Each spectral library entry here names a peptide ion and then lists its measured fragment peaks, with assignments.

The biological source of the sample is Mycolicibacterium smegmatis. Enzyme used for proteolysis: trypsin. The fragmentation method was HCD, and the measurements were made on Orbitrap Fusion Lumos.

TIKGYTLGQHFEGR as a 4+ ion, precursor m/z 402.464
```
136.075 (15) "Y immonium"
173.128 (18)
175.118 (12) "y1"
178.210 (14)
186.087 (11) "GQ internal"
187.143 (97) "a2"
215.138 (13) "b2"
232.140 (54) "y2"
249.098 (10)
268.165 (15)
285.134 (14) "HF internal"
296.178 (10)
321.191 (15)
323.158 (80) "y5^2"
361.182 (36) "y3"
378.675 (24) "y6-NH3^2"
398.179 (26)
411.037 (13)
415.698 (57) "y7^2"
432.222 (16)
450.233 (15) "KGYT internal"
472.239 (29) "y8^2"
508.249 (100) "y4"
535.321 (12) "a5"
545.307 (9) "b5-H2O"
550.272 (20)
563.317 (10) "b5"
632.805 (8) "y11^2"
645.307 (74) "y5"
648.307 (13)
664.362 (7) "b6"
704.415 (9)
706.359 (15)
719.342 (5)
756.340 (4) "y6-NH3"
759.395 (7)
773.365 (4) "y6"
830.385 (38) "y7"
943.472 (5) "y8"
1262.036 (4)
```
Estimated probability: 99%

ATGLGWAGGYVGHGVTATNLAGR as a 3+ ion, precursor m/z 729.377
```
159.091 (10) "W immonium"
173.091 (9) "b2"
212.102 (54) "b3-H2O"
216.112 (6) "GW-CO internal"
230.112 (9) "b3"
244.107 (9) "GW internal"
297.192 (5)
303.177 (6) "y3"
315.201 (30)
359.639 (6)
379.735 (5)
382.206 (7) "b5-H2O"
543.266 (6)
548.794 (10) "y11^2"
568.289 (7) "b6-H2O"
577.303 (9) "y12^2"
577.808 (11) "y12^2 M+1"
586.300 (7) "b6"
626.839 (10) "y13^2"
631.353 (8) "y6"
639.318 (5) "b7-H2O"
657.333 (6) "b7"
669.301 (7)
702.391 (8) "y7"
736.882 (14) "y15^2"
765.391 (83) "y16^2"
800.909 (100) "y17^2"
803.433 (32) "y8"
893.948 (39) "y18^2"
894.450 (49) "y18^2 M+1"
902.505 (12) "y9"
922.459 (99) "y19^2"
959.523 (51) "y10"
1004.515 (8)
1007.512 (29) "y21^2"
1096.580 (18) "y11"
1153.601 (44) "y12"
1252.667 (9) "y13"
1529.771 (7) "y16"
1602.215 (6)
```
Estimated probability: 99%

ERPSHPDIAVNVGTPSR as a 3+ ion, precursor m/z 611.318
```
147.112 (7)
162.075 (4)
178.210 (9)
185.091 (4) "PS internal"
201.122 (5)
213.086 (15) "PD internal"
253.092 (13)
262.139 (13)
269.125 (5) "b2-NH3"
290.152 (11)
304.150 (7) "b5^2"
326.170 (8) "PDI internal"
342.175 (10) "y3-NH3"
356.069 (4)
359.202 (13) "y3"
397.207 (14) "PDIA internal"
410.189 (87) "b7^2"
452.734 (32)
466.732 (52) "b8^2"
502.250 (100) "b9^2"
517.271 (70) "y5"
542.778 (10) "b10-H2O^2"
551.784 (28) "b10^2"
579.298 (10) "a5"
607.292 (69) "b5"
608.805 (32) "b11^2"
616.338 (20) "y6"
730.381 (72) "y7"
741.348 (12)
798.251 (6)
819.369 (10) "b7"
829.450 (34) "y8"
882.473 (5) "y9-H2O"
900.487 (31) "y9"
903.399 (6)
1003.490 (7) "b9"
1004.488 (9) "b9 M+1"
1013.565 (11) "y10"
1071.148 (5)
1317.059 (5)
```
Estimated probability: 99%

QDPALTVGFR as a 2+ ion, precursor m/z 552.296
```
120.080 (16) "F immonium"
169.096 (18) "PA internal"
175.118 (14) "y1"
181.060 (15)
187.143 (55)
198.086 (22)
216.096 (11) "a2"
226.081 (36) "b2-H2O"
227.065 (17) "b2-NH3"
233.164 (15)
244.091 (24) "b2"
282.180 (10) "PAL internal"
315.699 (6)
324.117 (27) "b3-NH3"
379.207 (18) "y3"
389.233 (5)
395.154 (23) "b4-NH3"
402.279 (9)
421.746 (6) "y8-H2O^2"
430.751 (47) "y8^2"
478.275 (23) "y4"
480.596 (5)
517.307 (25)
543.287 (53) "p-H2O^2"
579.322 (58) "y5"
630.390 (13)
642.353 (8)
644.813 (6)
692.405 (33) "y6"
719.892 (11)
743.398 (12)
749.881 (6)
763.441 (22) "y7"
842.469 (8)
860.495 (100) "y8"
864.490 (8)
935.526 (9)
1082.593 (8)
1083.599 (8)
```
Estimated probability: 99%